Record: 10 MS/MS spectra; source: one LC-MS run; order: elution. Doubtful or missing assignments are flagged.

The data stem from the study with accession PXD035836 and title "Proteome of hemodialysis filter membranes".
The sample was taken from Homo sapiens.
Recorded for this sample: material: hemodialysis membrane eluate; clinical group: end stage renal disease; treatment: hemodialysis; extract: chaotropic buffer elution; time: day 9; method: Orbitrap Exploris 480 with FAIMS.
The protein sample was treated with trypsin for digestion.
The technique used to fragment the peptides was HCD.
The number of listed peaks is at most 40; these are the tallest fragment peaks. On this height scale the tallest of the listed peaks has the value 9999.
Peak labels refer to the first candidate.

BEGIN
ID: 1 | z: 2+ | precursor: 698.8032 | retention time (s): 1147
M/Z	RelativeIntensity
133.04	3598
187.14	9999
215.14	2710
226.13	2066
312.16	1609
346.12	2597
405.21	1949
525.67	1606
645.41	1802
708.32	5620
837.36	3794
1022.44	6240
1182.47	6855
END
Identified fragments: y3 +TER 405.21; y6 +STD 708.32; y7 +E 837.36; y9 +GQ 1022.44; y10 +C[Carbamidomethyl] 1182.47; b2 +TL 215.14; a2 187.14; int. C[Carbamidomethyl]GQ 346.12; Imm-C(cam) 133.04
Peptide: TLC[Carbamidomethyl]GQESTDTER
Confidence: 90%
Mods: carbamidomethylation on C3; Explained intensity: 86%; Bonds covered: 5 of 11

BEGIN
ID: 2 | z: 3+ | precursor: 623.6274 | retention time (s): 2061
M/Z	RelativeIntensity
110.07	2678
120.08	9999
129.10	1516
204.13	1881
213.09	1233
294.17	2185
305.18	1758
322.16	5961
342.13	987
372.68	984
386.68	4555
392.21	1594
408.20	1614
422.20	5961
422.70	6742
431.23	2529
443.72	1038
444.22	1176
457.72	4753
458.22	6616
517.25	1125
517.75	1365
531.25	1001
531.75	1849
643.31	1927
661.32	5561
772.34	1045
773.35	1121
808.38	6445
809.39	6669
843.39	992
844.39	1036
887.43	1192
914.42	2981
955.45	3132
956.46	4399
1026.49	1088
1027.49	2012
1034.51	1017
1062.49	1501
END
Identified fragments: y2 +GK 204.13; y3 +T 305.18; y4 +S 392.21; y7 +DT[Dehydrated]A 661.32; y8 +F 808.38; y9 +F 955.45; y10 +A 1026.49; b2 +HR 294.17; b3 +H 431.23; b5 +PD 643.31; b5 2+ 322.16; b6 +E 772.34; b6 2+ 386.68; b7 +A 843.39; b7 2+ 422.20; b8 +A 914.42; b8 2+ 457.72; b9 2+ +F 531.25; y1-H2O 129.10; int. PD 213.09; int. PDE 342.13; Imm-H 110.07; Imm-F 120.08; y8 M+1 809.39; b7 M+1 844.39
Peptide: HRHPDEAAFFDT[Dehydrated]ASTGK
Confidence: 55%
Not ruled out: HRHPDEAAFFD[Dehydrated]TASTGK (25%); none of these (20%)
Positional isomers that this scan does not fully resolve.

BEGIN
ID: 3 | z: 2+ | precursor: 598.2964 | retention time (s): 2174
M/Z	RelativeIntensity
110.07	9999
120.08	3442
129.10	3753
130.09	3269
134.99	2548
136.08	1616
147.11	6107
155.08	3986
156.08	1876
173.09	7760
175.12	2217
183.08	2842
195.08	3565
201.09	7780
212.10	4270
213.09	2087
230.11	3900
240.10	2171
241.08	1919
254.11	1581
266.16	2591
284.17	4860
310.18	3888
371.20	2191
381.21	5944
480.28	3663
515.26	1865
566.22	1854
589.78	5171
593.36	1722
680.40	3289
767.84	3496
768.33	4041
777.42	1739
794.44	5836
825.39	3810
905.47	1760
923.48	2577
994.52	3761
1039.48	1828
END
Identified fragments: y1 +R 175.12; y7 825.39; y9 +VD 1039.48; b3 +RVD 371.20; b5 +GS 515.26; prec-NH3 2+ 589.78; Imm-F 120.08; Imm-Y 136.08
Peptide: RVDGSVD[Dehydrated]FYR
Confidence: 30%
Not ruled out: RVDGS[Dehydrated]VDFYR (5%); none of these (65%)
Positional isomers that this scan does not fully resolve.

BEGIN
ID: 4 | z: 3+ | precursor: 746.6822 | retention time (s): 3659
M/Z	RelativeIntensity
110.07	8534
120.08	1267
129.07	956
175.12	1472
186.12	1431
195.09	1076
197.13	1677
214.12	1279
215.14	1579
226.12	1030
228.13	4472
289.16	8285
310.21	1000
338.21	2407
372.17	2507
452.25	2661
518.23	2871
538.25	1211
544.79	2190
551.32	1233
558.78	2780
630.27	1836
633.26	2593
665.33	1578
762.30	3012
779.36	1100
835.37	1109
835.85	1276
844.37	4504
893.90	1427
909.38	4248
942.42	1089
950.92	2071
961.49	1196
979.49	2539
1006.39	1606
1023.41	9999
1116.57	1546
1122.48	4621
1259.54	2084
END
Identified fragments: y1 +R 175.12; y2 +N 289.16; y4 +ND 518.23; y5 +D 633.26; y6 +E 762.30; y7 +F 909.38; y8 +N 1023.41; y9 +V 1122.48; y10 +H 1259.54; y10 2+ 630.27; y14 2+ 844.37; y15 2+ +V 893.90; y16 2+ +N 950.92; b3 +[Glu->pyro-Glu]-EII 338.21; b4 +N 452.25; b5 +V 551.32; b9 979.49; b10 +H 1116.57; b10 2+ 558.78; y8-NH3 1006.39; y14-H2O 2+ 835.37; y14-NH3 2+ 835.85; y16-NH3 2+ 942.42; b9-H2O 961.49; a2 197.13; a3 310.21; int. NV-CO 186.12; int. GH 195.09; int. NV 214.12; int. IN 228.13; int. HSF 372.17; Imm-H 110.07; Imm-F 120.08
Peptide: [Glu->pyro-Glu]-EIINVGHSFHVNFEDNDNR
Confidence: 75%
Not ruled out: none of these (25%)

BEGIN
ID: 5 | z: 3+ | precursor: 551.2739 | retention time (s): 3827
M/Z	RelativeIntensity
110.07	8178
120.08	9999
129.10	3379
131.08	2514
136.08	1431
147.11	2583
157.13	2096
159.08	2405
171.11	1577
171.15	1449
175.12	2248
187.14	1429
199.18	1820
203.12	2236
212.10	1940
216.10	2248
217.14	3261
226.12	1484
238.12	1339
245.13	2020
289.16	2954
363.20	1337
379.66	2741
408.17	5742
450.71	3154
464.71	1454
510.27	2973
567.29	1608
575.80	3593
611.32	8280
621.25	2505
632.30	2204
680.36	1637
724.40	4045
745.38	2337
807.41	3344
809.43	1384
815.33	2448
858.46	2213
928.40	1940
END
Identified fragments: y1 +R 175.12; y3 +ST 363.20; y4 +F 510.27; y5 +T 611.32; y6 +I 724.40; b3 +APG 226.12; b6 +E[Cation:Al]LE 621.25; b7 2+ +H 379.66; b8 +G 815.33; b8 2+ 408.17; b9 +L 928.40; b9 2+ 464.71; int. GL 171.11; Imm-H 110.07; Imm-F 120.08
Peptide: APGELEHGLITFSTR with an aluminium ion in place of three protons (+23.958 Da) (unlocalised)
Confidence: 90%

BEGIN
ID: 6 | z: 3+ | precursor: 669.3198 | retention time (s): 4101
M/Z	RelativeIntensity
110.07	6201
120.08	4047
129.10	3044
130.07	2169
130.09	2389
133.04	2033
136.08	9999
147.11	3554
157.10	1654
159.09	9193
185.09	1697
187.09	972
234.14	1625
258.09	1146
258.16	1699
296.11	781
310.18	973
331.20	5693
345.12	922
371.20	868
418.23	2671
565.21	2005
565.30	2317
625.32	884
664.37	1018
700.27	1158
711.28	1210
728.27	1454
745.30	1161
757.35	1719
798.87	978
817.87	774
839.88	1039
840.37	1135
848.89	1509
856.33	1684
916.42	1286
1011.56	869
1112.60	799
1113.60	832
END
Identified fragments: y1 +K 147.11; y2 +Y 310.18; b3 +RVD 371.20; b7 757.35; b14 2+ 848.89; y1-H2O 129.10; y1-NH3 130.09; y15-H2O 2+ 916.42; b2-NH3 2+ 120.08; b14-H2O 2+ 839.88; b14-NH3 2+ 840.37; Imm-Y 136.08; Imm-W 159.09
Peptide: RVDGS[Formyl]VDFYRDWATYK
Confidence: 35%
Not ruled out: none of these (65%)

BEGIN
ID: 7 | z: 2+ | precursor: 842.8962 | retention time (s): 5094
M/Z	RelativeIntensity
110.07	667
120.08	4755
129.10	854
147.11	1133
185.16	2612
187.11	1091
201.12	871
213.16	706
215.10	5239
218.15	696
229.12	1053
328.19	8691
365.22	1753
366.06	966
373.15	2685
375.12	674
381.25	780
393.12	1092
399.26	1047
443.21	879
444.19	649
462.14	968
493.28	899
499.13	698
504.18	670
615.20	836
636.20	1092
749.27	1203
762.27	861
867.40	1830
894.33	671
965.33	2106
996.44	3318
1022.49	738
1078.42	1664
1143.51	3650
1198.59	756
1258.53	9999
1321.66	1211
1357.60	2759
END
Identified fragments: y1 +K 147.11; y2 +A 218.15; y3 +F 365.22; y4 +Q 493.28; y7 +D[Dehydrated]NY 867.40; y8 +E 996.44; y9 +F 1143.51; y10 +D 1258.53; y11 +V 1357.60; b2 +VD 215.10; b3 +L 328.19; y1-H2O 129.10; y2-NH3 201.12; a2 187.11; int. LV-CO 185.16; int. LV 213.16; int. DL 229.12; int. DLVD 443.21; Imm-F 120.08
Peptide: VDLVDFED[Dehydrated]NYQFAK
Confidence: 85%
Not ruled out: none of these (15%)
Mods: dehydration on D8; Explained intensity: 71%; Bonds covered: 10 of 13

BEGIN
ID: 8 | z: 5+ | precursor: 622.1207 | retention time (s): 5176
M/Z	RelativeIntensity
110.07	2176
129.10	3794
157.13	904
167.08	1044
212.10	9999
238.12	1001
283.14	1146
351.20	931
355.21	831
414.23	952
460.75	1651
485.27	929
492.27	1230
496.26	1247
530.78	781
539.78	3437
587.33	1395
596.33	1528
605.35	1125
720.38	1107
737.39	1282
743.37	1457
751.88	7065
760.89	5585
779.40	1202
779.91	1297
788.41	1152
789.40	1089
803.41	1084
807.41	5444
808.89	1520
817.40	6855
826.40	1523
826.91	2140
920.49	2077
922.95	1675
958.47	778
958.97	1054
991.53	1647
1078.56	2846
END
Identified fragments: y3 +AHK 355.21; y4 +H 492.27; y5 +L 605.35; y6 +D 720.38; y7 +S 807.41; y8 +L 920.49; y8 2+ 460.75; y9 +A 991.53; y9 2+ 496.26; y10 +S 1078.56; y10 2+ 539.78; y11 2+ +L 596.33; y14 2+ +PNA 737.39; b4 414.23; b5 +A 485.27; b12 2+ 587.33; b15 2+ +VDD 751.88; b16 2+ +M 817.40; b18 2+ +PN 922.95; b19 2+ +A 958.47; y1-H2O 129.10; y7-H2O 789.40; y10-H2O 2+ 530.78; b15-NH3 2+ 743.37; b16-NH3 2+ 808.89; int. PN 212.10; int. PNA 283.14; Imm-H 110.07; b19 2+ M+1 958.97
Peptide: KVADALT[Dehydrated]NAVAHVDDMPNALSALSDLHAHK
Confidence: 75%
Not ruled out: KVADALTNAVAHVD[Dehydrated]DMPNALSALSDLHAHK (5%); KVADALTNAVAHVDD[Dehydrated]MPNALSALSDLHAHK (5%); none of these (15%)
Positional isomers that this scan does not fully resolve.

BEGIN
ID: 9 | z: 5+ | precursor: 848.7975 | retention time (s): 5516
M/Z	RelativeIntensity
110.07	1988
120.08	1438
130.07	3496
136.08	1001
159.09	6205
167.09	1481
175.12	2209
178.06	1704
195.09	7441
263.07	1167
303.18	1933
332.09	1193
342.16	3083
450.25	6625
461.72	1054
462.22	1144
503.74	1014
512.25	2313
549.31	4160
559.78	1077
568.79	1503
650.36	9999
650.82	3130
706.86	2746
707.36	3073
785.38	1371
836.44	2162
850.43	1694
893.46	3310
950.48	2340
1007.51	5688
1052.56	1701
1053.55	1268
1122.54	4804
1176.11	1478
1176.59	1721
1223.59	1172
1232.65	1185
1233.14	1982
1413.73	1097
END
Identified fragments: no assignments
Peptide: no confident match

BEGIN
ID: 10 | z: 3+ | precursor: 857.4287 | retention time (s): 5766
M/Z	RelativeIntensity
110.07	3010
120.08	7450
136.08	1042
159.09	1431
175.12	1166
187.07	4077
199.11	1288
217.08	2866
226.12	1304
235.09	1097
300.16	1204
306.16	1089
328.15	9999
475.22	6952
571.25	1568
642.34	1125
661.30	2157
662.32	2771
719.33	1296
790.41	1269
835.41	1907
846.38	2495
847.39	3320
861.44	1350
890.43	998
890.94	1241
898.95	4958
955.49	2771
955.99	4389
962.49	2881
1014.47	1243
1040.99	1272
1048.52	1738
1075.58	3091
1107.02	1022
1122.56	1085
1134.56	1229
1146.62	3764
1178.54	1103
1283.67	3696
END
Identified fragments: y1 +R 175.12; y7 790.41; y8 +A 861.44; y9 +T 962.49; y10 +L 1075.58; y11 +A 1146.62; y12 +H 1283.67; y12 2+ 642.34; y17 2+ 898.95; y18 2+ +L 955.49; y19 2+ +W 1048.52; b2 +[Formyl]-LG 199.11; b3 +E 328.15; b4 +F 475.22; b5 +W 661.30; b16 2+ 890.94; y17-NH3 2+ 890.43; a3 300.16; int. GE 187.07; int. SE 217.08; Imm-H 110.07; Imm-F 120.08; Imm-W 159.09; y18 2+ M+1 955.99
Peptide: [Formyl]-LGEFWLGNDNIHALTAQGTSELR
Confidence: 90%
Mods: formylation on the N-terminus; Explained intensity: 75%; Bonds covered: 12 of 22